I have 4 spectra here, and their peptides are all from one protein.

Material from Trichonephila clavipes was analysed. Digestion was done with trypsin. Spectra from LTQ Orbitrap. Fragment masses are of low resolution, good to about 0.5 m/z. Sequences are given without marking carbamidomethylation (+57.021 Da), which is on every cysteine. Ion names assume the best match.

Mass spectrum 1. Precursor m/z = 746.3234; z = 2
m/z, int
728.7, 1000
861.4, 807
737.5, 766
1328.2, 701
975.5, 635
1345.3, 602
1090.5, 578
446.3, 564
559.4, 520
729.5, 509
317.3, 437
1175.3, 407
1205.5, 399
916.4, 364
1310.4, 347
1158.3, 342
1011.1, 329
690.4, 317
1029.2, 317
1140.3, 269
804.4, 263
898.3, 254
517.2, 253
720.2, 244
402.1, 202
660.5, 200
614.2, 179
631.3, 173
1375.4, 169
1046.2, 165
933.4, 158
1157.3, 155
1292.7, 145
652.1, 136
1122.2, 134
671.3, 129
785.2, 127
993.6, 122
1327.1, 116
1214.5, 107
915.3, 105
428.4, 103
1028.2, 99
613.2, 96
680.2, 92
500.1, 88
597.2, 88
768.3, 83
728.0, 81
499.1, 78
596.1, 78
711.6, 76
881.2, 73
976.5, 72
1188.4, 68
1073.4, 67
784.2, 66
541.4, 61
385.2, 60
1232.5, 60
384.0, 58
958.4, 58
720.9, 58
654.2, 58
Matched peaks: [(317.3, "y3"), (384.0, "b4-18"), (385.2, "b4-17"), (402.1, "b4"), (446.3, "y4"), (499.1, "b5-18"), (500.1, "b5-17"), (517.2, "b5"), (541.4, "y5-18"), (559.4, "y5"), (613.2, "b6-18"), (614.2, "b6-17"), (631.3, "b6"), (660.5, "y12^2"), (671.3, "b7-17"), (690.4, "y6"), (737.5, "p-18^2"), (784.2, "b8-18"), (785.2, "b8-17"), (804.4, "y7"), (861.4, "y8"), (915.3, "b9-18"), (933.4, "b9"), (958.4, "y9-17"), (975.5, "y9"), (976.5, "y9+i"), (1046.2, "b10"), (1073.4, "y10-17"), (1090.5, "y10"), (1157.3, "b11-18"), (1188.4, "y11-17"), (1205.5, "y11"), (1214.5, "b12-18"), (1232.5, "b12")]
Potential peptides:
#1 DGNDDNGNMLEGLK	99%

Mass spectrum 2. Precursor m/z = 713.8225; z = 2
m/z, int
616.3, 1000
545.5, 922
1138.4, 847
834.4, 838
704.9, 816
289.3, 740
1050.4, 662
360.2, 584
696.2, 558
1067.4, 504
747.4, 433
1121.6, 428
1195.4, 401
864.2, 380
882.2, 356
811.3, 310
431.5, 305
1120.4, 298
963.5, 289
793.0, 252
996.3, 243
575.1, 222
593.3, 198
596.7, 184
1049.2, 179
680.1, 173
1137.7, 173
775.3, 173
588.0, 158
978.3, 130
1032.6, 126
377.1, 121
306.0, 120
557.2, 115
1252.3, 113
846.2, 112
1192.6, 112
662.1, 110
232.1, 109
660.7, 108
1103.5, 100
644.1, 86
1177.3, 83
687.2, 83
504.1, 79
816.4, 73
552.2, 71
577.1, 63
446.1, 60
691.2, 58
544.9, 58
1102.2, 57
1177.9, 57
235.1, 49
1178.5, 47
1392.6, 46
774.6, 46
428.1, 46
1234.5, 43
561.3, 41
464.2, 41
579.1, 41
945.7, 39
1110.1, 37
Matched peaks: [(232.1, "y2"), (235.1, "b2"), (289.3, "y3"), (306.0, "b3"), (360.2, "y4"), (377.1, "b4"), (431.5, "y5"), (446.1, "b5-18"), (464.2, "b5"), (545.5, "y6"), (561.3, "y12^2"), (575.1, "b6-18"), (593.3, "b6"), (596.7, "y13^2"), (616.3, "y7"), (680.1, "b7"), (704.9, "p-18^2"), (747.4, "y8"), (811.3, "b8"), (816.4, "y9-18"), (834.4, "y9"), (882.2, "b9"), (963.5, "y10"), (978.3, "b10-18"), (996.3, "b10"), (1032.6, "y11-18"), (1050.4, "y11"), (1067.4, "b11"), (1103.5, "y12-18"), (1120.4, "b12-18"), (1121.6, "y12"), (1138.4, "b12"), (1178.5, "b13-17"), (1192.6, "y13"), (1195.4, "b13"), (1234.5, "b14-18"), (1252.3, "b14")]
Potential peptides:
#1 SFAASESMANAAGGR	99%

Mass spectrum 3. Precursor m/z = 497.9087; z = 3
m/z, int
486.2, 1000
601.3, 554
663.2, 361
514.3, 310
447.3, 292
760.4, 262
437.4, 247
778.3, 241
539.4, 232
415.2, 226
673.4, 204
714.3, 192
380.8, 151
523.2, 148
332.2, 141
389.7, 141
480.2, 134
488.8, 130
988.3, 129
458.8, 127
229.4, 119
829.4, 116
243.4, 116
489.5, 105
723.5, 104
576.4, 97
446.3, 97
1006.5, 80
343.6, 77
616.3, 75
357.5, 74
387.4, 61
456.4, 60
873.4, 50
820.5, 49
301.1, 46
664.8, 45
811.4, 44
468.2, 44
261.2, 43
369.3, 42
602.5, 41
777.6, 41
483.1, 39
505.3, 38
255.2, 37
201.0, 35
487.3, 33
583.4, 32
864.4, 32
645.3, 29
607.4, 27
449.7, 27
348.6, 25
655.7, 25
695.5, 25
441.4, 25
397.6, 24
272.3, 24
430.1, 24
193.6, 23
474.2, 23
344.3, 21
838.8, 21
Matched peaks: [(261.2, "y2"), (301.1, "b6^2"), (332.2, "y5^2"), (380.8, "y6-18^2"), (389.7, "y6^2"), (415.2, "b8^2"), (446.3, "y7^2"), (447.3, "y3"), (458.8, "b9^2"), (468.2, "b5-18"), (486.2, "b5"), (487.3, "b5+i"), (514.3, "b10-18^2"), (523.2, "b10^2"), (576.4, "y4"), (601.3, "b6"), (602.5, "b6+i"), (616.3, "b11^2"), (663.2, "y5"), (673.4, "b12^2 or y12-18^2"), (714.3, "b7"), (778.3, "y6"), (811.4, "b8-18"), (829.4, "b8"), (873.4, "y7-18"), (1006.5, "y8")]
Potential peptides:
#1 KGNSVDIDSEWNK	99%

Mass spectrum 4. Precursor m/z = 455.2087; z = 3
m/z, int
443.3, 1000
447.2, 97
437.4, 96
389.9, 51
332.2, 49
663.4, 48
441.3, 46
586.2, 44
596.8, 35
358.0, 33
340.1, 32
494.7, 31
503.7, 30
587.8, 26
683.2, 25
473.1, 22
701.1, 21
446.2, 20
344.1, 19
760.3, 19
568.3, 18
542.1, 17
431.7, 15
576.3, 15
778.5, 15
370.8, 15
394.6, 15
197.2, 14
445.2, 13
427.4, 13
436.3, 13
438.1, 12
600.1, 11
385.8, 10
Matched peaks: [(332.2, "y5^2"), (340.1, "b4-18"), (358.0, "b4"), (389.9, "y6^2"), (437.4, "y7-18^2"), (447.2, "y3"), (473.1, "b5"), (494.7, "y8-18^2"), (503.7, "y8^2"), (586.2, "b6"), (587.8, "y10-18^2"), (596.8, "y10^2"), (663.4, "y5"), (683.2, "b7-18"), (701.1, "b7")]
Potential peptides:
#1 GNSVDIDSEWNK	99%

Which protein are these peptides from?
Spider silk-constituting element SpiCE-NMi1 (SpiCE-NMi1, A0A8X6WI55).

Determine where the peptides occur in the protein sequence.
DGNDDNGNMLEGLK (651-664), SFAASESMANAAGGR (886-900), KGNSVDIDSEWNK (970-982), GNSVDIDSEWNK (971-982).

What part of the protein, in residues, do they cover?
3% of the protein: 42 of 1261 residues.